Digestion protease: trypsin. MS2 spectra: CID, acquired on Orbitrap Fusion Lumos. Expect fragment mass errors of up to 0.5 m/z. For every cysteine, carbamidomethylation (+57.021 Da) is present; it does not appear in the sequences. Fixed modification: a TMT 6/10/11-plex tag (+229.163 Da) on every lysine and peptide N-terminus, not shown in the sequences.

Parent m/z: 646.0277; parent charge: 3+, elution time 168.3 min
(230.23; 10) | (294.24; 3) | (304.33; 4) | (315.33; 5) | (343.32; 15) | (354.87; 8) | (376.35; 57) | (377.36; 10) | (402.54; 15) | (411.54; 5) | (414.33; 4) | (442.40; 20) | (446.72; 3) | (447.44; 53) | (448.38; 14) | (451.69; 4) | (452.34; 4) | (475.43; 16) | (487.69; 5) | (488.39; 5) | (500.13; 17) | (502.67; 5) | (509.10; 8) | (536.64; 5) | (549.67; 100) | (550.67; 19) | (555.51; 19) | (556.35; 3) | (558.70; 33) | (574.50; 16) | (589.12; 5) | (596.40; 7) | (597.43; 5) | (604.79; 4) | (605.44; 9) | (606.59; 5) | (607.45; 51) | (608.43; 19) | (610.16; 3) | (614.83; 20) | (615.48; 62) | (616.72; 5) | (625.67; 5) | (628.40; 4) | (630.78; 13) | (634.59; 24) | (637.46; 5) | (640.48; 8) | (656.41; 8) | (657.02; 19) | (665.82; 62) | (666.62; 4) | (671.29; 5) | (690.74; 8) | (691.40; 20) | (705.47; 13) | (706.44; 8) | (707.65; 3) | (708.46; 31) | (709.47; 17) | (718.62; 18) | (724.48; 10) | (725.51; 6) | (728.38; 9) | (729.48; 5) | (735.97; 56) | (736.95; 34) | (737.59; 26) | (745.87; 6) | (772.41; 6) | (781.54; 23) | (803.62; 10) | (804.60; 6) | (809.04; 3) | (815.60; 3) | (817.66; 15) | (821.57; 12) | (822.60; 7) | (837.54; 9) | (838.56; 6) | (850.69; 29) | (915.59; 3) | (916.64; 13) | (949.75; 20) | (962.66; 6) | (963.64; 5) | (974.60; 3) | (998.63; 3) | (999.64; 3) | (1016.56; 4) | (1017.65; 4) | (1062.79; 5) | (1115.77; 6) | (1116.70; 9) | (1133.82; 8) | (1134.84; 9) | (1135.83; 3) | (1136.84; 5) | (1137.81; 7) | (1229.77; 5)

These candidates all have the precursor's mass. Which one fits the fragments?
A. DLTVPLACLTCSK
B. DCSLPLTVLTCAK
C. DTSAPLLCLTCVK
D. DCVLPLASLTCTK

(B)

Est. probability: 99%
Interpreted peaks: 376.35 [y1], 377.36 [y1 M+1], 447.44 [y2], 448.38 [y2 M+1], 500.13 [b7-H2O^2], 509.10 [b7^2], 549.67 [b8-H2O^2], 558.70 [b8^2], 607.45 [y3], 608.43 [y3 M+1], 614.83 [b9^2], 640.48 [precursor-H2O^3], 656.41 [b10-H2O^2], 665.82 [b10^2], 691.40 [y4-NH3], 705.47 [b4], 706.44 [b4 M+1], 708.46 [y4], 709.47 [y4 M+1], 803.62 [y5-H2O], 821.57 [y5], 822.60 [y5 M+1], 915.59 [b6], 998.63 [b7-H2O], 1016.56 [b7], 1017.65 [b7 M+1], 1115.77 [b8], 1134.84 [y8], 1135.83 [y8 M+1]